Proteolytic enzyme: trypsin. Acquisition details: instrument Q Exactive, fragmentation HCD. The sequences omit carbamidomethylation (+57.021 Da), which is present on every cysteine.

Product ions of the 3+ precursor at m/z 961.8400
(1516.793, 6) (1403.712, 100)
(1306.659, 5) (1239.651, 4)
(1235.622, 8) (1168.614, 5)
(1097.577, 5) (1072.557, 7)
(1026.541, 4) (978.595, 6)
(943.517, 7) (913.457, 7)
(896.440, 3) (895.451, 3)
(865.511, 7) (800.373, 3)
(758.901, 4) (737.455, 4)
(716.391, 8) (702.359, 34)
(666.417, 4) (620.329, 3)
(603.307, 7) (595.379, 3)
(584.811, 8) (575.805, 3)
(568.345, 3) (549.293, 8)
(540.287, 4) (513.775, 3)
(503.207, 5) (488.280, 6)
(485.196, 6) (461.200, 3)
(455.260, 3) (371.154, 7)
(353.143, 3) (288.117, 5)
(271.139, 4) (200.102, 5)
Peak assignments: internal-AQ at 200.102, internal-AAQ at 271.139, b3 at 288.117, b4-18 at 371.154, b5-18 at 485.196, y4 at 488.280, b5 at 503.207, internal-PSLILA at 595.379, y5 at 603.307, y12^2+ at 702.359, y6 at 716.391, y13^2+ at 758.901, b8 at 800.373, b9-18 at 895.451, b9-17 at 896.440, b9 at 913.457, b10 at 1026.541, y9 at 1072.557, b11 at 1097.577, b12 at 1168.614, y10 at 1235.622, b13 at 1239.651, y11 at 1306.659, y12 at 1403.712, y13 at 1516.793
Interpretation: DATTNPSLILAAAQIPAYQS[Formyl]LIDEALR
Assignment confidence: 85%
Next best: another sequence or form (15%)
Modifications: formylation on S20
Theoretical neutral mass: 2882.5026 Da
Intensity explained: 78%
Bonds covered: 16 of 26
Observed mass: 2882.498 Da